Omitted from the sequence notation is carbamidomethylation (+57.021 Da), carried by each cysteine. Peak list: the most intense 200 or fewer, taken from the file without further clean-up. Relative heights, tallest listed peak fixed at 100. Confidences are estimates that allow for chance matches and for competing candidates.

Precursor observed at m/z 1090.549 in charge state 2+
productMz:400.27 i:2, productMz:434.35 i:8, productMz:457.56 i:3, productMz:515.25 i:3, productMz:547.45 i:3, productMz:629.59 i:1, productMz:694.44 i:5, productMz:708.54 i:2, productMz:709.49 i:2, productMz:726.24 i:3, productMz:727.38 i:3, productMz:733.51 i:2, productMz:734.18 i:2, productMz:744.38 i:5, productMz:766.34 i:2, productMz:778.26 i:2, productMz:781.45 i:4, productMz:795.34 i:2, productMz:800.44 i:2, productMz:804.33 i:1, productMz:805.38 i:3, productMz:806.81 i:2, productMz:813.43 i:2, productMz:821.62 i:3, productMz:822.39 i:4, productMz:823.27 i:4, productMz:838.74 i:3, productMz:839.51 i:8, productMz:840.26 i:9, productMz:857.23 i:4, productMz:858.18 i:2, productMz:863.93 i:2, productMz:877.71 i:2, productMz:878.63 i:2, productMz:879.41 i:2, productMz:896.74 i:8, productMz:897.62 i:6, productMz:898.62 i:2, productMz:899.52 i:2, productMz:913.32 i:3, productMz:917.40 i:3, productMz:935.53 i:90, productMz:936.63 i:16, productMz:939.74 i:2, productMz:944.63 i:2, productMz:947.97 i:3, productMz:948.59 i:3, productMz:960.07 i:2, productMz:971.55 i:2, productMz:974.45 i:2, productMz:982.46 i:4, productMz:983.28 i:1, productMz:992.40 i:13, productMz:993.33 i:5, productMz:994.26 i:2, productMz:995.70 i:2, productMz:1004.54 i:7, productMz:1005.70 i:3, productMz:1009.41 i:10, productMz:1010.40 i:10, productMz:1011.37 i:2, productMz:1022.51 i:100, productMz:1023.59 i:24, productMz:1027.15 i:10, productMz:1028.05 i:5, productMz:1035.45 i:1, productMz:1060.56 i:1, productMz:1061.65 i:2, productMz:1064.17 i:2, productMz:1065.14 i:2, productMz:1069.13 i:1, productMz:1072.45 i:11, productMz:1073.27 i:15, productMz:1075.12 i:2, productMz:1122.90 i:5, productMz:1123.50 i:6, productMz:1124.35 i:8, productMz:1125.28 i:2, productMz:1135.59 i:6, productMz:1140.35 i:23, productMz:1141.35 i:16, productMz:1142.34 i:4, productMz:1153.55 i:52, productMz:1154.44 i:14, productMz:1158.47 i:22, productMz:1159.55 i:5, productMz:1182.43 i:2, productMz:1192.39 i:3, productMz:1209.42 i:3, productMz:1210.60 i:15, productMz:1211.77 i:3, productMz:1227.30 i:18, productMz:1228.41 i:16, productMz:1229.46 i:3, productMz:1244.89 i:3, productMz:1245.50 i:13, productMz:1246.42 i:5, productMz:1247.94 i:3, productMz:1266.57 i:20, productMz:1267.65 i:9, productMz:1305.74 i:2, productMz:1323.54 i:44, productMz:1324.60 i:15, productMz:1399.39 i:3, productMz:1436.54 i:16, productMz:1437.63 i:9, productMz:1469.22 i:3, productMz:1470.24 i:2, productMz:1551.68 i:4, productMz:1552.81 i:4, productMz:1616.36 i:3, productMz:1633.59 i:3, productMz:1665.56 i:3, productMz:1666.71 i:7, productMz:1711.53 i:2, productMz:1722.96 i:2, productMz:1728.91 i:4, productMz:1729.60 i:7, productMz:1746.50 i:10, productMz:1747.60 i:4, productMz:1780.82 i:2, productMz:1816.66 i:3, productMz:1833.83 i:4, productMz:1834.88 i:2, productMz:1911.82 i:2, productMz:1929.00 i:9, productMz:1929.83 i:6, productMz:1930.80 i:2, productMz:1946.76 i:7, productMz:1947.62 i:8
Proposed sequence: ATLNDNDLGLMSPGSFLSISK
Reliability: confident, 99%
Intensity explained: 66% | Bonds covered: 15 of 20 | Species: Oryza sativa
Labelled peaks:
| m/z | ion |
|---|---|
| 1022.51 | y10 |
| 935.53 | y9 |
| 1153.55 | y11 |
| 1323.54 | y13 |
| 1023.59 | y10 isotope |
| 1140.35 | b11-H2O |
| 1158.47 | b11 |
| 1266.57 | y12 |
| 1227.30 | b12-H2O |
| 936.63 | y9 isotope |
| 1436.54 | y14 |
| 1141.35 | b11-H2O isotope |
| 1228.41 | b12-H2O isotope |
| 1154.44 | y11 isotope |
| 1245.50 | b12 |
| 1009.41 | b10-H2O |
| 1437.63 | y14 isotope |
| 1267.65 | y12 isotope |
| 1929.00 | b19-H2O |
| 840.26 | b8-NH3 |
| 434.35 | y4 |
| 1947.62 | b19 isotope |
| 1946.76 | b19 |
| 1729.60 | b17-NH3 |
| 1135.59 | y11-H2O |
| 1159.55 | b11 isotope |
| 1246.42 | b12 isotope |
| 744.38 | b7 |
| 694.44 | y6 |
| 857.23 | b8 |
| 1551.68 | y15 |
| 1833.83 | b18 |
| 1552.81 | y15 isotope |
| 781.45 | y7 |
| 727.38 | b7-NH3 |
| 917.40 | y9-H2O |
| 1633.59 | b16 |
| 547.45 | y5 |
| 515.25 | b5 |
| 1816.66 | b18-NH3 |
| 726.24 | b7-H2O |
| 947.97 | y18^2 |
| 1834.88 | b18 isotope |
| 858.18 | b8 isotope |

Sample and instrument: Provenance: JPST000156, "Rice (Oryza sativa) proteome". Derived from Oryza sativa. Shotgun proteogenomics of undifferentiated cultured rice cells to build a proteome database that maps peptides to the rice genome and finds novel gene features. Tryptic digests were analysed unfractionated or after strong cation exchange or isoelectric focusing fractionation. Experimental condition: material: undifferentiated cultured cells; extract: tryptic digest. The digest was prepared with trypsin. Instrument: LTQ Orbitrap. Low-resolution MS/MS; allow 0.5 m/z on fragment masses.